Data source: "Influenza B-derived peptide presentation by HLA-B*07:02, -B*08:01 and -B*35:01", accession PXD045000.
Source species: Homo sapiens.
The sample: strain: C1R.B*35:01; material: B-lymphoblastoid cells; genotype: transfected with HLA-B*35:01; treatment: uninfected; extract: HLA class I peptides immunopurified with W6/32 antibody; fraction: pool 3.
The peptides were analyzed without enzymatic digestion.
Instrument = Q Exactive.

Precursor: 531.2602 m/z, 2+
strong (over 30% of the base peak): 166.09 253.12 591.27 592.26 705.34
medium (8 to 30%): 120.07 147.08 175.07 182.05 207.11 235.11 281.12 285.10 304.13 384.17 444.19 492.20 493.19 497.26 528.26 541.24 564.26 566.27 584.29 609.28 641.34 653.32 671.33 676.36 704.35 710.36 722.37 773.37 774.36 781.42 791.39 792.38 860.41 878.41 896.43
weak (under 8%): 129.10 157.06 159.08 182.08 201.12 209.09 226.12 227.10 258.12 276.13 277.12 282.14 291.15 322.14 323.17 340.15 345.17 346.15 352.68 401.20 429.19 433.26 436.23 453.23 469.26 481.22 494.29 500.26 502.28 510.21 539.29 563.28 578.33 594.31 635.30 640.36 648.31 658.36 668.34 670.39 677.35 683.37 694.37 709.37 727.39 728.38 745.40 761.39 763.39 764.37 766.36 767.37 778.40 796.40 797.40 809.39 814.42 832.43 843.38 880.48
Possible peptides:
1. QPHM(+15.99)VLSSF - confident
Elemental formula: C47H72N12O14S
Monoisotopic mass: 1060.5012 Da
Error: +4.4 ppm
Matched intensity: 56%
Species: Homo sapiens
Measured neutral mass: 1060.506 Da
Peak labels:
y1 166.09
b5-17 592.26
y2 253.12
b6-17 705.34
b5-18 591.27
b4-17 493.19
HM(+15.99)VL internal 497.26
b5 609.28
b7-18 791.39
b6-18 704.35
b8-18 878.41
SS internal 175.07
HM(+15.99)V internal 384.17
b6 722.37
b4-18 492.20
HM(+15.99) internal 285.10
b8 896.43
b7-17 792.38
y2-18 235.11
SS-28 internal 147.08
b7 809.39
b3-17 346.15
b4 510.21
y3 340.15
PHM(+15.99)V internal 481.22
b6-18^2 352.68
b3-18 345.17
SS-18 internal 157.06
b7-64 745.40
b8-64 832.43
b2-17 209.09
y3-18 322.14
b2 226.12
a6 694.37
LS internal 201.12
y4 453.23